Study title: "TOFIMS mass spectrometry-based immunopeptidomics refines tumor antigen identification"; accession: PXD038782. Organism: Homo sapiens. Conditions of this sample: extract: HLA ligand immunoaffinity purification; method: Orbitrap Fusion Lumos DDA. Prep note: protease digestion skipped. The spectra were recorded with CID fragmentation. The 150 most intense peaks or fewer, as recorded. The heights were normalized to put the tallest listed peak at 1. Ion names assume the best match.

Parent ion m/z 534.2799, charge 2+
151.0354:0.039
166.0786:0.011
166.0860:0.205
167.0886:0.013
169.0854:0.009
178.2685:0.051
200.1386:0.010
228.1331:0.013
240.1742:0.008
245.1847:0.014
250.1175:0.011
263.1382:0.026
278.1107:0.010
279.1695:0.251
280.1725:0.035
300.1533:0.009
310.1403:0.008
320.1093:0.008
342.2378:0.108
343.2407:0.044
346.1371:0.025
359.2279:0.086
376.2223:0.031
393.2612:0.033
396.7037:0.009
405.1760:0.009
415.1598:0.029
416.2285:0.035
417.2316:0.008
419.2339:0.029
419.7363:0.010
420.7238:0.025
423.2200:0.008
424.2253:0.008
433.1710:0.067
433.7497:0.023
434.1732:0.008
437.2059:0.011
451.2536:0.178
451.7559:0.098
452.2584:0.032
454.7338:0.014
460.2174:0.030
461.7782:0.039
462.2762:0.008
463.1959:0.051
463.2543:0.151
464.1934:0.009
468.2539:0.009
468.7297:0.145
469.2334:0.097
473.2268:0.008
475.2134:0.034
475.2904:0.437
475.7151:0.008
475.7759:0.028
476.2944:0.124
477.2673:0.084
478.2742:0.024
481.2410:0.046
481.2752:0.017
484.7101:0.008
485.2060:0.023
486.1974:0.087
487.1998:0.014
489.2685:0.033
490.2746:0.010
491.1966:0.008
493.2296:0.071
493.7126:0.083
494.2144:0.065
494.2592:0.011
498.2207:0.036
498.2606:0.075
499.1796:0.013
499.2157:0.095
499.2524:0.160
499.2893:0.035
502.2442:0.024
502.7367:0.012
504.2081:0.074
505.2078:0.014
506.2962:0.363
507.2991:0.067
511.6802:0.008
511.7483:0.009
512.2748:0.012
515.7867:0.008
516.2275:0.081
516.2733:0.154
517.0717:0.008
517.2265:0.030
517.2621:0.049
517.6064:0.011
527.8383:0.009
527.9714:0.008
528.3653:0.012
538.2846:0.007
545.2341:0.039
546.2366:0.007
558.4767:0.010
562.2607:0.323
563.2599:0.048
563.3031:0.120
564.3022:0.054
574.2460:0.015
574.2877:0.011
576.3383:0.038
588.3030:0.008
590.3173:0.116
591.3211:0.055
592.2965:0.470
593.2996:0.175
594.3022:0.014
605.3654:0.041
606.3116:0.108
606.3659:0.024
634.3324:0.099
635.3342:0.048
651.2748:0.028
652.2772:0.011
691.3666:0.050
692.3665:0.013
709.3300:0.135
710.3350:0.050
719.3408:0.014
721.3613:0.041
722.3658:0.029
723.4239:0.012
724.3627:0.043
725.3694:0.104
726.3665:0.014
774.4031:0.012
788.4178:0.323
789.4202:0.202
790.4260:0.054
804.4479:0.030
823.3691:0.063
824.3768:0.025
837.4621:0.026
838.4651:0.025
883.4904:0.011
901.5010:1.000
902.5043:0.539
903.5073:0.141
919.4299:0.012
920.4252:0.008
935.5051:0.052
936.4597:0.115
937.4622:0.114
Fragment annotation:
ion	m/z
y2 +LL	245.18
y3 +N	359.23
y4 +F	506.30
y5 +V	605.37
b2 +NY	278.11
b4 +NA	463.20
b5 +V	562.26
b6 +F	709.33
b7 +N	823.37
b8 +L	936.46
y4-NH3	489.27
b5-NH3	545.23
b8-NH3	919.43
a2	250.12
y4-NH3 M+1	490.27
y4 M+1	507.30
b5-NH3 M+1	546.24
b5 M+1	563.26
y5 M+1	606.37
b6 M+1	710.34
b7 M+1	824.38
b8-NH3 M+1	920.43
b8 M+1	937.46
Assignment: NYNAVFNLL (confidence 0.99)
Modifications: none | Formula: C50H74N12O14 | Calculated mass: 1066.5447 Da | Explained intensity: 17% | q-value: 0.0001 | Protein match: Protein-lysine N-methyltransferase SMYD4 (SMYD4, Q8IYR2) | Location: 421-429 | Protein's organism: Homo sapiens | Residues the ladder does not order: N1-Y2, N3-A4
Probably mixed in: VYLTDPVLF (2+, m/z 533.79): y1 166.09, b2 263.14, y2 279.17, b3 376.22, y4 475.29, b4 477.27, y5 590.32, b5 592.30, y6 691.37, b7 788.42, y7 804.45, b8 901.50